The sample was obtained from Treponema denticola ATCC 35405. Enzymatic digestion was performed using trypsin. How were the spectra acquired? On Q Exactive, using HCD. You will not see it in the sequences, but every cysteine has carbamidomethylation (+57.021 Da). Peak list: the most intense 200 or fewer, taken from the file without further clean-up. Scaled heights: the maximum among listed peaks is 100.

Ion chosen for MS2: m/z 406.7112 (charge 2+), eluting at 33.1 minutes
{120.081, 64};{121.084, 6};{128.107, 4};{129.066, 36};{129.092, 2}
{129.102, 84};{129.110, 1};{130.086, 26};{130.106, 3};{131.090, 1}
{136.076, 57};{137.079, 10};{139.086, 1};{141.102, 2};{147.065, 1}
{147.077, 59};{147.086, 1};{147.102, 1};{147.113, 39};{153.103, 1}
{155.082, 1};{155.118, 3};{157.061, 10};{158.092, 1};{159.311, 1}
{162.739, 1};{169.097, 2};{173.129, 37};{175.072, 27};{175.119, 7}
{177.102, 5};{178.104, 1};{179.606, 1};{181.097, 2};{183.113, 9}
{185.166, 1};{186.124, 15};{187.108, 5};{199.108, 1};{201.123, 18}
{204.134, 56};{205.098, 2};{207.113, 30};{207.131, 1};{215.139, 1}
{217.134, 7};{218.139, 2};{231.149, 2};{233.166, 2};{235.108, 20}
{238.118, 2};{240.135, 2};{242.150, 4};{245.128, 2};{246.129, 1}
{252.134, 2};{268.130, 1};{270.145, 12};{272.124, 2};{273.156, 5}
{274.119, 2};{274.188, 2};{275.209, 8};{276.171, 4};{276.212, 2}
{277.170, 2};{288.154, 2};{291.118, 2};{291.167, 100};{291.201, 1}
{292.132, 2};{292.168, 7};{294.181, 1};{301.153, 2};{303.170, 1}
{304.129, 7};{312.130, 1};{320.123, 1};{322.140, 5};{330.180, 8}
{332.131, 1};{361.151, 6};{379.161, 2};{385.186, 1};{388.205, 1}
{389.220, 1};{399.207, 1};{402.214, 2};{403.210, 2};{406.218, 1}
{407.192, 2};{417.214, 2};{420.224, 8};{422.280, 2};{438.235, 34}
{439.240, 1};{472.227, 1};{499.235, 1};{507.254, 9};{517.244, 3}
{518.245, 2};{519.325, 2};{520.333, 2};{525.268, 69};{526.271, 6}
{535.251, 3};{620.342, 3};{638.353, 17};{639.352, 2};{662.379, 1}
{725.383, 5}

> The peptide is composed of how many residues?
8 residues.

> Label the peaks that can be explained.
y1 147.113 | y2 204.134 | y3 291.167 | y4 438.235 | y5 525.268 | y6 638.353 | y7 725.383 | b2 175.072 | b3 288.154 | y1-H2O 129.102 | y1-NH3 130.086 | y2-H2O 186.124 | y2-NH3 187.108 | y3-H2O 273.156 | y4-H2O 420.224 | y5-H2O 507.254 | y6-H2O 620.342 | b2-H2O 157.061 | b3-H2O 270.145 | a2 147.077 | SL-CO internal 173.129 | SL-H2O internal 183.113 | SL internal 201.123 | SF-CO internal 207.113 | SF internal 235.108 | FSG-H2O internal 274.119 | FSG internal 292.132 | SFS-H2O internal 304.129 | SFS internal 322.140 | SFSG internal 379.161 | Imm-F 120.081 | Imm-F isotope 121.084 | y1-H2O isotope 130.106 | y1-NH3 isotope 131.090 | y3 isotope 292.168 | y4 isotope 439.240 | y5 isotope 526.271 | y6 isotope 639.352

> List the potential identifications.
  SSLSFSGK, 99%

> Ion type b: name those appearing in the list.
b2 and b3.